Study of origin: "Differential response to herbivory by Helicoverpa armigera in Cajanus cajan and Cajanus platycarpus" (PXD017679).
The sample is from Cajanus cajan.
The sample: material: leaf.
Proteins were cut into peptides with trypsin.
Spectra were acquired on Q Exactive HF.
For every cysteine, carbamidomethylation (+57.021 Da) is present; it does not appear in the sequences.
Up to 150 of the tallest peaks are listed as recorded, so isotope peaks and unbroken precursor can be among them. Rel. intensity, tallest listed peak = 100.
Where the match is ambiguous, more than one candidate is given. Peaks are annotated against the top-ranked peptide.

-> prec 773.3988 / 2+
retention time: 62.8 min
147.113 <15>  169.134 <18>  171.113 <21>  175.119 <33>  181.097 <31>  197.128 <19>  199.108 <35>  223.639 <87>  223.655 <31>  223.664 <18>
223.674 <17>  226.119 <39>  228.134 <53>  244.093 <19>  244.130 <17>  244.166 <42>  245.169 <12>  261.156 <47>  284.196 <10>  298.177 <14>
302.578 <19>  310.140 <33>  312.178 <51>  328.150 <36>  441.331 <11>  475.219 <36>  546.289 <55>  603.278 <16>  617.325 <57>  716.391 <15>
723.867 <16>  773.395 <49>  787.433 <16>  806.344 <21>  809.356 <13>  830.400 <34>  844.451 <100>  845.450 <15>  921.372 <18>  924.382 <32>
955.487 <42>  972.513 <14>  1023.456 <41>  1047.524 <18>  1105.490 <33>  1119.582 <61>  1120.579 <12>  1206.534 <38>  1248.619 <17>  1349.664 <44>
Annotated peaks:
mz,ion
147.113,y1
261.156,y2
546.289,y5
617.325,y6
716.391,y7
787.433,y8
844.451,y9
972.513,y10
1119.582,y11
1248.619,y12
1349.664,y13
723.867,y14(2+)
197.128,b2
298.177,b3
830.400,b8
244.130,y2-NH3
955.487,y10-NH3
169.134,a2
773.395,precursor(2+)
171.113,int AV
181.097,int PT-H2O
199.108,int PT
228.134,int LN
244.093,int AGD
310.140,int PTE-H2O
328.150,int PTE
475.219,int PTEF
603.278,int PTEFQ
845.450,y9 M+1
1120.579,y11 M+1
ID: VPTEFQGAVAGDLNK
Estimated probability: 99%
PTMs: none | Formula: C68H108N18O23 | Mass error: -0.3 ppm | Explained intensity: 62% | Backbone bonds with an ion: 12 of 14 | Protein: Elongation factor G, mitochondrial (KK1_000101, A0A151SGJ9) | Protein positions: 667-681 | Taxon: Cajanus cajan